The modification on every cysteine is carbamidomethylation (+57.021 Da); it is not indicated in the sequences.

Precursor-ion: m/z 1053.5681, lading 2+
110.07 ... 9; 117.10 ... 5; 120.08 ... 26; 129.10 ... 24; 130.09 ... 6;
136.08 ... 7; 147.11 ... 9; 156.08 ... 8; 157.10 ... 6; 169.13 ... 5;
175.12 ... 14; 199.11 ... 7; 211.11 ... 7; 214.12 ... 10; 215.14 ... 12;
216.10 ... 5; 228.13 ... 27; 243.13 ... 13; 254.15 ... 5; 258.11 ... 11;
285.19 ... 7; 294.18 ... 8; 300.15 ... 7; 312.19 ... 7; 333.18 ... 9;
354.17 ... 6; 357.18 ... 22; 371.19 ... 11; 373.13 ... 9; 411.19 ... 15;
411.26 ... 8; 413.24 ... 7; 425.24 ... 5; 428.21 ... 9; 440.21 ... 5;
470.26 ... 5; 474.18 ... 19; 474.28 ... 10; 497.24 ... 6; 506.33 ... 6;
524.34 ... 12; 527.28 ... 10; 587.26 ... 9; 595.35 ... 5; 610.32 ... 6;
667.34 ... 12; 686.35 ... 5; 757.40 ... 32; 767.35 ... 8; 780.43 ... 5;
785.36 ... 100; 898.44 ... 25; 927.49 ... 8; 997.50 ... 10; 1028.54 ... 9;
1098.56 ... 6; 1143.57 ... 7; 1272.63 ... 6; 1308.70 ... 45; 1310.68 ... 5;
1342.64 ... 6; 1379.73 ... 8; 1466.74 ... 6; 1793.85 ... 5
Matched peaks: 156.08 y1, 373.13 y3, 474.18 y4, 587.26 y5, 785.36 y7, 898.44 y8, 1098.56 y10, 1308.70 y12, 1379.73 y13, 228.13 b2, 357.18 b3, 470.26 b4, 527.28 b5, 767.35 y7-H2O, 211.11 b2-NH3, 780.43 b8-H2O, 199.11 internal PT, 215.14 internal LT, 243.13 internal EL, 258.11 internal QE, 294.18 internal PLT-H2O, 300.15 internal ELG, 312.19 internal PLT, 371.19 internal QEL, 411.26 internal PLTV, 413.24 internal ELGL, 428.21 internal QELG, 524.34 internal PLTVL, 110.07 immonium H
Top hit: VQELGLSAPLTVLPTITCGH
Est. probability: 0.99
Modified residues: only the fixed ones | Elemental formula: C93H156N24O29S | Monoisotopic mass: 2105.1191 Da | Matched intensity: 58% | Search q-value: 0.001 | Protein: Cystathionine beta-synthase (CBS, P35520) | Protein's organism: Homo sapiens | Order taken from the database: V1-Q2, L6-S7, P9-L10, T11-V12, P14-T15, C18-G19

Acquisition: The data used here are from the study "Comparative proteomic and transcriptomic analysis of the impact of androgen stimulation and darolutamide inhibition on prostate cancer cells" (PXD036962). Source organism: Homo sapiens. The sample: strain: VCaP; material: prostate cancer cell line. The protease used was trypsin. Recorded with HCD fragmentation (instrument: Q Exactive Plus).